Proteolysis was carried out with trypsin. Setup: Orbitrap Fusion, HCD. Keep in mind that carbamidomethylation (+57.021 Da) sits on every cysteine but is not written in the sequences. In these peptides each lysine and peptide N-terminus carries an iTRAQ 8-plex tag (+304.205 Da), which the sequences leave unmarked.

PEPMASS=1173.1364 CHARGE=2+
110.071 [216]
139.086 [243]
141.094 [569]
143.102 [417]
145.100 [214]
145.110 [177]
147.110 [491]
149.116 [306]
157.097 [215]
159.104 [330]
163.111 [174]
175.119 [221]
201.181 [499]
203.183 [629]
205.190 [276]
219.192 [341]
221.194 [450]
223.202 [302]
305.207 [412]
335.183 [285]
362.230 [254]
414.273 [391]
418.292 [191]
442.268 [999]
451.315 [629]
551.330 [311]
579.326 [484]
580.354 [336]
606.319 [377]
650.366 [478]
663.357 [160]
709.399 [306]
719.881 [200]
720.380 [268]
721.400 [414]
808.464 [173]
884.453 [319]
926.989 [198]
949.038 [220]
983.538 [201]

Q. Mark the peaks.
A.
  451.315 y1+ +K
  580.354 y2+ +E
  709.399 y3+ +E
  808.464 y4+ +V
  442.268 b1+ +H
  579.326 b2+ +H
  650.366 b3+ +A
  721.400 b4+ +A
  884.453 b5+ +Y
  983.538 b6+ +V
  606.319 b8++ +NN
  719.881 b10++ +LN
  414.273 a1+
  551.330 a2+
  110.071 immonium H
  720.380 b10++ 13C

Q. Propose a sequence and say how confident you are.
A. HHAAYVNNLNVVEEK [0.99]

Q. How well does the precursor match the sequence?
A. By calculation the m/z is 1173.1447, which means an error of -7.1 ppm.

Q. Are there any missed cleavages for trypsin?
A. None present.